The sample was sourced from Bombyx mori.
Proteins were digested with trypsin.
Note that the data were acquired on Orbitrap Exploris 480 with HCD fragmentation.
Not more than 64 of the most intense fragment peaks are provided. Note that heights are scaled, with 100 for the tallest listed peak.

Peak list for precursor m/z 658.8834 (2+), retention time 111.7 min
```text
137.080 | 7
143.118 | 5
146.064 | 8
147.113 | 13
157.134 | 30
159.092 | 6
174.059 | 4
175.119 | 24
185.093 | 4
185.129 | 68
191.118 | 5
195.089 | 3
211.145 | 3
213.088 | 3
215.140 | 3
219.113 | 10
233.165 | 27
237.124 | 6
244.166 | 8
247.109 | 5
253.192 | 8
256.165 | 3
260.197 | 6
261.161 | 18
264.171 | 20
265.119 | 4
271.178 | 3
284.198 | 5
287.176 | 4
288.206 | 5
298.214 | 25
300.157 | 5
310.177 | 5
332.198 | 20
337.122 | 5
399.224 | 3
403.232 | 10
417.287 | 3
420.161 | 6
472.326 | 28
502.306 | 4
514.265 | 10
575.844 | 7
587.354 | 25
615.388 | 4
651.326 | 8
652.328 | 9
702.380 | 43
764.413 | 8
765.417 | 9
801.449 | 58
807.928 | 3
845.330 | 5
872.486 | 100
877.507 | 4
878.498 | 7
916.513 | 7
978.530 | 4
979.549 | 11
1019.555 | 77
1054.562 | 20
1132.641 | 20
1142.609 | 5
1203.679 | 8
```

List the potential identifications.
1) LALFAVDDALLR	0.99

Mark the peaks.
175.119: y1, 288.206: y2, 472.326: y4, 587.354: y5, 702.380: y6, 801.449: y7, 872.486: y8, 1019.555: y9, 1132.641: y10, 1203.679: y11, 185.129: b2, 298.214: b3, 615.388: b6, 271.178: y2-NH3, 157.134: a2, 191.118: int. FA-CO, 219.113: int. FA, 233.165: int. LF-CO, 261.161: int. LF, 300.157: int. DAL, 332.198: int. ALF, 403.232: int. ALFA

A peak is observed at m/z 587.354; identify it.
The identity of the m/z 587.354 peak is y5: the last 5 residues (DALLR), charge 1+.

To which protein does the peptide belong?
CULT domain-containing protein (A0A8R2C4X4), residues 261 to 272; number of other genes with the same peptide: 1.